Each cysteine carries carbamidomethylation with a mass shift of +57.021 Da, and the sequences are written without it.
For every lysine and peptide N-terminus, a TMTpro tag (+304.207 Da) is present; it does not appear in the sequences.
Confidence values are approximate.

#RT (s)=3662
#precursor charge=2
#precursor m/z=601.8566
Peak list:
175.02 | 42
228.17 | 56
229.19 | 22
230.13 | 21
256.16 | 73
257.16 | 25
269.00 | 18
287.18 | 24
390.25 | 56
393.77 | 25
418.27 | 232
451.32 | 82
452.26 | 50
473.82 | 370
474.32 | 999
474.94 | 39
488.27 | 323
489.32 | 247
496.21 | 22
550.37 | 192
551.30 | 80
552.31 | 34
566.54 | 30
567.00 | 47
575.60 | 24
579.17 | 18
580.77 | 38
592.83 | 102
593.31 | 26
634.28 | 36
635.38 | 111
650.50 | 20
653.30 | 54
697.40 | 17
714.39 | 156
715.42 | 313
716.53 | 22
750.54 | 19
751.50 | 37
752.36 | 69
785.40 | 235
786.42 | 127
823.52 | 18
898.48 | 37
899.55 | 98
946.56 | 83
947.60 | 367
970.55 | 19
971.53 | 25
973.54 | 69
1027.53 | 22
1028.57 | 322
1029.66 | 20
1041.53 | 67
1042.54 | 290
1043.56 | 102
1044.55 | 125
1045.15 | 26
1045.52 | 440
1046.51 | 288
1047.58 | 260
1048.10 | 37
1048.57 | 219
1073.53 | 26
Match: LAPEALER (0.99)
Mods: only the fixed ones
Molecular formula: C47[13C]7H92N12[15N]2O16
Precursor error: -0.4 ppm
Matched intensity: 29%
Backbone bonds with an ion: 5 of 7
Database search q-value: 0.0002
Measured neutral mass: 1201.699 Da
Residues the ladder does not order: P3-E4, A5-L6
Fragment ions: 175.02 y1, 488.27 y4, 714.39 y6, 785.40 y7, 418.27 b1, 489.32 b2, 715.42 b4, 899.55 b6, 1028.57 b7, 287.18 y2-NH3, 390.25 a1, 592.83 prec-H2O²⁺, 716.53 b4+i, 1029.66 b7+i

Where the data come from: Organism: Streptomyces formicae. Experimental condition: material: whole-cell biomass; medium: SFM agar; time: 5 days growth. The protease here was trypsin. Recorded with CID fragmentation (instrument: Orbitrap Eclipse). The fragment scans are low resolution (about ±0.5 m/z).